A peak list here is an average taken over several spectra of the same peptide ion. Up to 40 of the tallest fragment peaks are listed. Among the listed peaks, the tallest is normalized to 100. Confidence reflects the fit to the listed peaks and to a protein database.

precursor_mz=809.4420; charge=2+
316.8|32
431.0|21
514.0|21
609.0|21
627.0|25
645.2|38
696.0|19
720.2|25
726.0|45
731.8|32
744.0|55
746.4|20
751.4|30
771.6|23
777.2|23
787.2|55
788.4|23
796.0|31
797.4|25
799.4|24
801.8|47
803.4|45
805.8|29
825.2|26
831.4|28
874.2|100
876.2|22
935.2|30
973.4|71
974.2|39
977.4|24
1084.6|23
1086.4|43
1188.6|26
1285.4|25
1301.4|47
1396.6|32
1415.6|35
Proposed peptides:
  MGELTLVSEDILLGK | 0.99
Modified residues: none
Elemental formula: C71H124N16O24S
Monoisotopic mass: 1616.8695 Da
Matched intensity: 46%
Cleavages seen: 7 of 14
Order not shown by the fragments: M1-L4, E9-I11, L13-K15
Fragment matches: y3 at 316.8, b4 at 431.0, b5-H2O at 514.0, b6-H2O at 627.0, b6 at 645.2, b7 or y14++ at 744.0, y7 at 787.2, b8 at 831.4, y8 at 874.2, y9 at 973.4, y10 at 1086.4, b11 at 1188.6, b12 at 1301.4, b13-H2O at 1396.6

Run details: Species: Danio rerio. Fragmentation | CID. Expect fragment mass errors of up to 0.5 m/z.